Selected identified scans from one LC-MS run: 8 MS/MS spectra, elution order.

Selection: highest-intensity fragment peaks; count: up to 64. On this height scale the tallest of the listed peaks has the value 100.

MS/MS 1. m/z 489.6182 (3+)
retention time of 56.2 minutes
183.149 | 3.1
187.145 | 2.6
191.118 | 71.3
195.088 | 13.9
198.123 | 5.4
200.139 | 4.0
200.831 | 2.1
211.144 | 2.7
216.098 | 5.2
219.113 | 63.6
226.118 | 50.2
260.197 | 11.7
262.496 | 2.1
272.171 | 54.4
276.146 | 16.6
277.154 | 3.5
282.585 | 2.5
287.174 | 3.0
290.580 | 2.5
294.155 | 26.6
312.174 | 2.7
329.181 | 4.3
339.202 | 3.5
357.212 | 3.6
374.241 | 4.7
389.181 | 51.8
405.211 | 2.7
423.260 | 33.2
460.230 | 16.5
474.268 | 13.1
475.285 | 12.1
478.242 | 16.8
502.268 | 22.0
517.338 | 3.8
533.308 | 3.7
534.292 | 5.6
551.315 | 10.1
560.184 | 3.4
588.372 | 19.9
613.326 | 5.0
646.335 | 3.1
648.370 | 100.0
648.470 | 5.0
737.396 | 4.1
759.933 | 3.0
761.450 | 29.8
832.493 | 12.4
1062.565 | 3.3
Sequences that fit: {"HGVPSVSTILTNIK with an M+1 precursor": "firm, 99%"}
Monoisotopic mass: 1464.8300 Da | Intensity explained: 20%
Explained peaks:
b2 195.09
y2 260.20
b3-H2O 276.15
b3 294.16
y3-NH3 357.21
y3 374.24
b5-H2O 460.23
y4 475.29
b5 478.24
y5 588.37
b7-H2O 646.34

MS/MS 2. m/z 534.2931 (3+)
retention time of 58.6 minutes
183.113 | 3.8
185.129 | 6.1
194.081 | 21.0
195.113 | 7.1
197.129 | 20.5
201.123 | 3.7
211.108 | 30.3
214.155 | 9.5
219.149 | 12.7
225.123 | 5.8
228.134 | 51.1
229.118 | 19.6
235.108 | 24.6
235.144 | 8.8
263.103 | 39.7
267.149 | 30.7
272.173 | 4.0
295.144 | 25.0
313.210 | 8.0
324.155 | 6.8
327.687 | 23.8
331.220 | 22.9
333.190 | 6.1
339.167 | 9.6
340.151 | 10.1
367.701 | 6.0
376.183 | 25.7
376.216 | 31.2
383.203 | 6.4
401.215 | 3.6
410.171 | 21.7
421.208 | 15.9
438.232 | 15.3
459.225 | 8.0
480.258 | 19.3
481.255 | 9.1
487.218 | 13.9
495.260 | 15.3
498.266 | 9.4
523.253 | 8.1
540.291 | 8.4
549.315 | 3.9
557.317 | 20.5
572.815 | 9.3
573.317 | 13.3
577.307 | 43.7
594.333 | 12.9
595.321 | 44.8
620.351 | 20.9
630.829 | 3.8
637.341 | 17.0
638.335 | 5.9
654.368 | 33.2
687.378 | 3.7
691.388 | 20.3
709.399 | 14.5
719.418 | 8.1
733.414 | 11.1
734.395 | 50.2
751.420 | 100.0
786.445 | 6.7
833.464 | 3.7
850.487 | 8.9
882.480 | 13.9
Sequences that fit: {"VQLDFFVPPPERR with an M+1 precursor": "firm, 99%"}
Monoisotopic mass: 1598.8569 Da | Intensity explained: 69%
Explained peaks:
internal PP 195.11
internal VP 197.13
internal LD-CO 201.12
b2-NH3 211.11
b2 228.13
internal LD 229.12
internal DF-CO 235.11
internal DF 263.10
internal FF-CO 267.15
internal FF 295.14
y2-H2O 313.21
internal PPE 324.16
y5²⁺ 327.69
y2 331.22
y6-NH3²⁺ 367.70
y6²⁺ 376.22
internal PER 383.20
internal DFF 410.17
internal PPPE 421.21
b4-H2O 438.23
internal PPER 480.26
internal LDFF 523.25
y4-NH3 540.29
y4 557.32
y9²⁺ 572.82
y9²⁺ M+1 573.32
internal PPPER 577.31
y5-NH3 637.34
y5 654.37
y6-H2O 733.41
y6-NH3 734.40
y6 751.42
y7-NH3 833.46
y7 850.49

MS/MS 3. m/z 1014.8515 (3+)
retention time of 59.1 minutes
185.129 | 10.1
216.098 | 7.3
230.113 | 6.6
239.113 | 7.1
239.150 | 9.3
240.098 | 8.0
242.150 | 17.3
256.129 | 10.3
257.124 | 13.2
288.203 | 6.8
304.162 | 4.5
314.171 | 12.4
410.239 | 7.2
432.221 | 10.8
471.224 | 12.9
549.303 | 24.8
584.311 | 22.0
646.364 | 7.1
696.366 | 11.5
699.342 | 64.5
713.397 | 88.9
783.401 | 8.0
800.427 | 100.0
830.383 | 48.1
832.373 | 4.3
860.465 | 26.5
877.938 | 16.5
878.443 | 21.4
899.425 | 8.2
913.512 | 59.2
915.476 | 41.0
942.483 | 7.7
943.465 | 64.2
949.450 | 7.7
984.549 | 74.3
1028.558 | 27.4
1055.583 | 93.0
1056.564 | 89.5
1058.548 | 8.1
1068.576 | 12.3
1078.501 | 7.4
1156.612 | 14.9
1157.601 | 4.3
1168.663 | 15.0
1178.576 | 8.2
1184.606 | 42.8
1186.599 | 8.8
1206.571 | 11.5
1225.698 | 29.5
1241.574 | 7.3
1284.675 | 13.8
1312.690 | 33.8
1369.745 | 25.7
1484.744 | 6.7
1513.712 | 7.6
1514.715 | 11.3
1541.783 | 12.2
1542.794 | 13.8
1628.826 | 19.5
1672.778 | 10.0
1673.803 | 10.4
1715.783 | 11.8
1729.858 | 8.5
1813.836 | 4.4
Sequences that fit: {"VREAQDMILQQTSGDGSGLAALSPALQER with an M+1 precursor": "firm, 99%"}
Monoisotopic mass: 3040.5248 Da | Intensity explained: 79%
Explained peaks:
internal LA 185.13
internal QT 230.11
b2-NH3 239.15
internal LQ 242.15
internal SPA 256.13
internal QQ 257.12
y2 304.16
internal PALQ 410.24
y3 432.22
b5 584.31
y6-NH3 696.37
b6 699.34
y6 713.40
y7-NH3 783.40
y7 800.43
b7 830.38
y8 913.51
a8 915.48
b8 943.47
y9 984.55
a9 1028.56
y10 1055.58
b9 1056.56
a10 1156.61
y11 1168.66
b10 1184.61
y12 1225.70
a11 1284.68
b11 1312.69
y14 1369.75
y16 1541.78
y16 M+1 1542.79
y17 1628.83
b15 1672.78
y18 1729.86

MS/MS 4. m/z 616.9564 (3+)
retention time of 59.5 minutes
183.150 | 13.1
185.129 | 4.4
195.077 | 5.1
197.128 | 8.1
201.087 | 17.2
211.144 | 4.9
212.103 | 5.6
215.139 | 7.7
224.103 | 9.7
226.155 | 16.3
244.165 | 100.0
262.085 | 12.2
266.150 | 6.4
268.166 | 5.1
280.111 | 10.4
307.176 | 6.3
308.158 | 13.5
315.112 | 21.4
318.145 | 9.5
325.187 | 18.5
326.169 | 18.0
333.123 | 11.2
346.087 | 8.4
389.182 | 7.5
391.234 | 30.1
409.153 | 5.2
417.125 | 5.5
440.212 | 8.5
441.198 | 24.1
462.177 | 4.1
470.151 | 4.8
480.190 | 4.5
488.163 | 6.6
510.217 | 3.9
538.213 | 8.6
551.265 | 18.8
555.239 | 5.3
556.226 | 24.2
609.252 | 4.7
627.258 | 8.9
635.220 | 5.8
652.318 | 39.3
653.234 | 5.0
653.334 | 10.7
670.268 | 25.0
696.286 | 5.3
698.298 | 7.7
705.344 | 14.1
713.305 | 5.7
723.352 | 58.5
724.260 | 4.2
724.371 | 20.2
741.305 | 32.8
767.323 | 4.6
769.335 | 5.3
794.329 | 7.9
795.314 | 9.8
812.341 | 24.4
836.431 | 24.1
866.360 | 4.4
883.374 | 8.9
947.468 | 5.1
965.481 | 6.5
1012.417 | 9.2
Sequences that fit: {"NPIDDDAAAELATC[+57.0215]FPK with an M+1 precursor": "firm, 99%"}
Monoisotopic mass: 1846.8407 Da | Intensity explained: 83%
Explained peaks:
internal PI-CO 183.15
internal LA 185.13
b2-NH3 195.08
internal AE 201.09
internal PI 211.14
b2 212.10
y2-H2O 226.16
y2 244.17
internal TC[+57.0215] 262.09
b3-H2O 307.18
b3-NH3 308.16
internal ATC[+57.0215]-H2O 315.11
y5-NH3²⁺ 318.15
b3 325.19
internal PID 326.17
internal ATC[+57.0215] 333.12
internal DDD 346.09
y3 391.23
internal TC[+57.0215]F 409.15
internal DDDA 417.13
b4 440.21
internal PIDD 441.20
internal ATC[+57.0215]F 480.19
b5-NH3 538.21
y4 551.27
b5 555.24
internal PIDDD 556.23
internal PIDDDA 627.26
y5 652.32
b6-NH3 653.23
b6 670.27
y6-H2O 705.34
a7 713.31
y6 723.35
b7 741.31
b8-H2O 794.33
b8-NH3 795.31
b8 812.34
y7 836.43
b9-NH3 866.36
b9 883.37
y8-H2O 947.47
y8 965.48
b10 1012.42

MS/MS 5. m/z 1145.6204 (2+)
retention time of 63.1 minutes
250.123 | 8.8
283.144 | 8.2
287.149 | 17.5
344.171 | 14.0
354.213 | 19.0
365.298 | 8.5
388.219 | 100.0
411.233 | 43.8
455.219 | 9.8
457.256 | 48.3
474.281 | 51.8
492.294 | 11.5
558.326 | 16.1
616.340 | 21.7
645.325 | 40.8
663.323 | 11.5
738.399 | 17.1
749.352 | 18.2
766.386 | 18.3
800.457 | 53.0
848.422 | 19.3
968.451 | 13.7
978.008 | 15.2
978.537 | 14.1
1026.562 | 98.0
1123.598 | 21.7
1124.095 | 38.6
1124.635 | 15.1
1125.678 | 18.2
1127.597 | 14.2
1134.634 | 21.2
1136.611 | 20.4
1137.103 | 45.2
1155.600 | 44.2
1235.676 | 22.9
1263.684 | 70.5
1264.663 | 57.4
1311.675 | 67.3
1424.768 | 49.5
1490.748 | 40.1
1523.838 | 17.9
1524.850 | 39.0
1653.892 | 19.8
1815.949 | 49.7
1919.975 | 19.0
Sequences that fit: {"LGFRYEVLGVEPEAITSGPVR with an M+1 precursor": "good, 90%"}
Monoisotopic mass: 2288.2165 Da | Intensity explained: 59%
Explained peaks:
y3-NH3 354.21
y4-NH3 411.23
b4-NH3 457.26
b4 474.28
y6 616.34
b6-NH3 749.35
b6 766.39
y8 800.46
b7-NH3 848.42
y18-NH3²⁺ 978.01
b8 978.54
y10 1026.56
b10 1134.63
parent-NH3²⁺ 1136.61
y11 1155.60
a11 1235.68
b11 1263.68
y13 1311.68
y14 1424.77
y15 1523.84
y15 M+1 1524.85
y17 1815.95

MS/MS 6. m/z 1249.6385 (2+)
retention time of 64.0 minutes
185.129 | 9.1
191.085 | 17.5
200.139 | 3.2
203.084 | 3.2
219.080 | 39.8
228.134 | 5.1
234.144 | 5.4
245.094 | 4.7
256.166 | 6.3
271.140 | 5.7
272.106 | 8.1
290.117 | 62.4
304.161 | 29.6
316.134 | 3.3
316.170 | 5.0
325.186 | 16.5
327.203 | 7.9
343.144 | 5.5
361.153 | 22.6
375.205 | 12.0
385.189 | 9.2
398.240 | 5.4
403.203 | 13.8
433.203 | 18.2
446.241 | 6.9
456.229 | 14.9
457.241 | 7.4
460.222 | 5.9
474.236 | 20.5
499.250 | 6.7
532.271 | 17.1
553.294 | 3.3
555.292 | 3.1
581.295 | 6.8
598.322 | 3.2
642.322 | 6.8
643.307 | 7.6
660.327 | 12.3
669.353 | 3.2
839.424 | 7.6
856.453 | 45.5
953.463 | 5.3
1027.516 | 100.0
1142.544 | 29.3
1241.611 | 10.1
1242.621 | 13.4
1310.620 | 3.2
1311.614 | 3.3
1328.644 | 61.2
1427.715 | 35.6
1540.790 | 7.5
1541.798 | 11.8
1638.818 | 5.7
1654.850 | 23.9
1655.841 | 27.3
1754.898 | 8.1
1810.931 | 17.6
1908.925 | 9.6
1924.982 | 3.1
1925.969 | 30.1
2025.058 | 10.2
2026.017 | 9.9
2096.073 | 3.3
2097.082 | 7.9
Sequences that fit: {"SMAIAVN[+0.9840]GVNLVSVDGNPVQVEER": "good, 85%", "SMAIAVNGVN[+0.9840]LVSVDGNPVQVEER": "speculative, 5%"}
Monoisotopic mass: 2497.2483 Da | Error: +5.7 ppm | Intensity explained: 87%
Explained peaks for the leading candidate:
internal AI 185.13
a2 191.09
internal NL-CO 200.14
internal MA 203.08
b2 219.08
internal NL 228.13
internal AIA 256.17
internal GVN 271.14
b3-H2O 272.11
b3 290.12
y2 304.16
internal MAI 316.17
internal PVQ 325.19
internal VNL 327.20
a4 375.21
b4-H2O 385.19
b4 403.20
y3 433.20
a5 446.24
b5-H2O 456.23
b5 474.24
y4 532.27
internal PVQVE 553.29
b6-H2O 555.29
y5-H2O 642.32
y5-NH3 643.31
y5 660.33
y7-NH3 839.42
y7 856.45
y8-NH3 953.46
y9 1027.52
y10 1142.54
y11 1241.61
y11 M+1 1242.62
y12-H2O 1310.62
y12-NH3 1311.61
y12 1328.64
y13 1427.72
y14 1540.79
y14 M+1 1541.80
y15 1654.85
y15 M+1 1655.84
y17 1810.93
y18-NH3 1908.93
y18 1925.97
y20 2096.07
y20 M+1 2097.08

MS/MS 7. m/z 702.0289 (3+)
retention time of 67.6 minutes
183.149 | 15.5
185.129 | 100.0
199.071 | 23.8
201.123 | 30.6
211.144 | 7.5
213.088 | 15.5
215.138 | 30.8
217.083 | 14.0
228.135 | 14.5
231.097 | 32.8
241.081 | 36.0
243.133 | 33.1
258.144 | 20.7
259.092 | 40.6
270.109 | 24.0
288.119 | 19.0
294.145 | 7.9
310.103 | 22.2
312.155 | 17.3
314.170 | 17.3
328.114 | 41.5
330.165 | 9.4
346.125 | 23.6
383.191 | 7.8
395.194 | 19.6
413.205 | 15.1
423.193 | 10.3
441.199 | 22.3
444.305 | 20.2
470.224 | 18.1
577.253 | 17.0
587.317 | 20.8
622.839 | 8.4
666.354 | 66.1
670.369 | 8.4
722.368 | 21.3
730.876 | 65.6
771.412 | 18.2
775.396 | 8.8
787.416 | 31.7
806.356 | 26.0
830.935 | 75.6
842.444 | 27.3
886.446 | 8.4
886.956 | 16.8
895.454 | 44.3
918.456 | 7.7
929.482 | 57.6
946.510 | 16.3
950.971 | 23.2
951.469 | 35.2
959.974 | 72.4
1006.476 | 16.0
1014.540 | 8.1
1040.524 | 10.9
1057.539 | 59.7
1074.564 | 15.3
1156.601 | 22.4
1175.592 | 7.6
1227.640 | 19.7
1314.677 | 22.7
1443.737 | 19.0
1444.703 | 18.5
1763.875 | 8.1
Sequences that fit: {"AIEESIESAVQSATNELRR with an M+1 precursor": "firm, 99%"}
Monoisotopic mass: 2102.0604 Da | Intensity explained: 80%
Explained peaks:
b2 185.13
internal ES-H2O 199.07
internal SI 201.12
internal IE-CO 215.14
internal ES 217.08
internal VQ 228.14
internal EE-CO 231.10
internal EE-H2O 241.08
internal IE 243.13
internal SAV 258.14
internal EE 259.09
internal ESA-H2O 270.11
internal ESA 288.12
internal ESI-H2O 312.16
b3 314.17
internal EES-H2O 328.11
internal ESI 330.17
internal EES 346.13
y3 444.31
y10²⁺ 587.32
y11²⁺ 622.84
y12²⁺ 666.35
y5-NH3 670.37
y13-NH3²⁺ 722.37
y13²⁺ 730.88
y6-NH3 771.41
y14²⁺ 787.42
y15²⁺ 830.94
y7-NH3 842.44
y16-H2O²⁺ 886.45
y16²⁺ 895.45
y8-NH3 929.48
y8 946.51
y17-H2O²⁺ 950.97
y17-NH3²⁺ 951.47
y17²⁺ 959.97
y9-NH3 1057.54
y9 1074.56
y10-NH3 1156.60
y11-NH3 1227.64
y12-NH3 1314.68

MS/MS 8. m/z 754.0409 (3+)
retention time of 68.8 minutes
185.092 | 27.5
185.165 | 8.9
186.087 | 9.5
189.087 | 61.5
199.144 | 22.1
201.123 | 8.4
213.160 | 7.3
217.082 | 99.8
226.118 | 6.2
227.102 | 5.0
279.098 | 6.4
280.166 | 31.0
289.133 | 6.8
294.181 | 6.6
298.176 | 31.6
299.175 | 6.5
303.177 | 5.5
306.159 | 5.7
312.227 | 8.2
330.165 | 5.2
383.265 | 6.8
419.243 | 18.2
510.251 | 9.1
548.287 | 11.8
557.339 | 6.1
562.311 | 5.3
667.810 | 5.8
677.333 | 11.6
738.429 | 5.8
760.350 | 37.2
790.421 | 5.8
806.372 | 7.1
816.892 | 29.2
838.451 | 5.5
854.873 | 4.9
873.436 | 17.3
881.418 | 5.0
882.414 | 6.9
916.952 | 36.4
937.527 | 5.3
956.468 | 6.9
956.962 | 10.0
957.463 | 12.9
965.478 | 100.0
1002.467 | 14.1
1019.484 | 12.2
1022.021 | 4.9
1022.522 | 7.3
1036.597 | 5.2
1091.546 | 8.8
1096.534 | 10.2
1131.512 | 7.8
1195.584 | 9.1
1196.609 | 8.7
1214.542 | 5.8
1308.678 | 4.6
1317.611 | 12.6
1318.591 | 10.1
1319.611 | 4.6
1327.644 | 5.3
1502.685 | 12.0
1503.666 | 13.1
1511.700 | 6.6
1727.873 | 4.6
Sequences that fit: {"SEIPSLLGQWEGREEELMR with an M+1 precursor": "firm, 99%"}
Monoisotopic mass: 2258.1001 Da | Intensity explained: 70%
Explained peaks:
internal PS 185.09
internal GQ 186.09
a2 189.09
internal SL 201.12
b2 217.08
internal IPS-H2O 280.17
y2-NH3 289.13
internal IPS 298.18
y2 306.16
b3 330.17
y3 419.24
y8²⁺ 510.25
y4 548.29
y10²⁺ 667.81
y5 677.33
y12²⁺ 760.35
y6 806.37
y13²⁺ 816.89
y14²⁺ 873.44
y15²⁺ 916.95
y16-H2O²⁺ 956.47
y16-NH3²⁺ 956.96
y16-NH3²⁺ M+1 957.46
y16²⁺ 965.48
y8-NH3 1002.47
y17²⁺ 1022.02
y17²⁺ M+1 1022.52
y9-NH3 1131.51

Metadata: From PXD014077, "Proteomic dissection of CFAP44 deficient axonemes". The sample was obtained from Leishmania mexicana MHOM/GT/2001/U1103. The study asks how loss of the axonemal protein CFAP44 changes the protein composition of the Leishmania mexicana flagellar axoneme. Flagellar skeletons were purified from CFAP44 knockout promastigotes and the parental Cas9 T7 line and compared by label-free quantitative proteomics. Proteins were digested with trypsin. MS2 spectra: HCD, acquired on Q Exactive.